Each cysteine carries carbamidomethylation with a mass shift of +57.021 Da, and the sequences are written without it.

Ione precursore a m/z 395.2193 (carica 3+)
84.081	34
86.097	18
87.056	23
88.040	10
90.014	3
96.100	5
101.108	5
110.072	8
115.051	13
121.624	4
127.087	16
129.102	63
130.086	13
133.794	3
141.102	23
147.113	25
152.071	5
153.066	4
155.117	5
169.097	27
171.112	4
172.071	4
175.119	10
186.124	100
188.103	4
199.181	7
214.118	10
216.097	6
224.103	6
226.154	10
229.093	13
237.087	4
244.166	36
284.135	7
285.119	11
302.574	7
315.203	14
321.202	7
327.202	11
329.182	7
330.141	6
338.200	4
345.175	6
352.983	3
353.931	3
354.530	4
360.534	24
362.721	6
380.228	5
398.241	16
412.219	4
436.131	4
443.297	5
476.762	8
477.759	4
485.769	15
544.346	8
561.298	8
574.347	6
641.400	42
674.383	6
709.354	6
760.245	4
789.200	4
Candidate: NVGGNTPTKAPK
Confidence in the match: 99%
Molecular formula: C50H86N16O17; Matched intensity: 59%; Bond coverage: 7 of 11; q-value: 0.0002; Source protein: Catalase (ASPBRDRAFT_35995, A0A1L9UYS1); Species: Aspergillus brasiliensis; Measured neutral mass: 1182.636 Da
Identified fragments: 84.081 = immonium K-NH3; 87.056 = a1+; 101.108 = immonium K; 129.102 = y1-H2O+; 130.086 = y1-NH3+; 147.113 = y1+; 186.124 = a2+; 214.118 = b2+; 226.154 = y2-H2O+; 229.093 = GGN internal; 244.166 = y2+; 315.203 = y3+; 321.202 = y6++; 327.202 = PTK internal; 330.141 = GGNT internal; 362.721 = y7-H2O++; 398.241 = PTKA internal; 443.297 = y4+; 476.762 = y10-H2O++; 485.769 = y10++; 544.346 = y5+; 641.400 = y6+

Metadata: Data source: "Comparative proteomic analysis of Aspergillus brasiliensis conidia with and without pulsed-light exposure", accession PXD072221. The sample was prepared from Aspergillus brasiliensis CBS 101740. Recorded for this sample: strain: CBS 101740; material: conidia; treatment: untreated control; dose: 0 J/cm2. Digested with trypsin. The instrument was Q Exactive HF.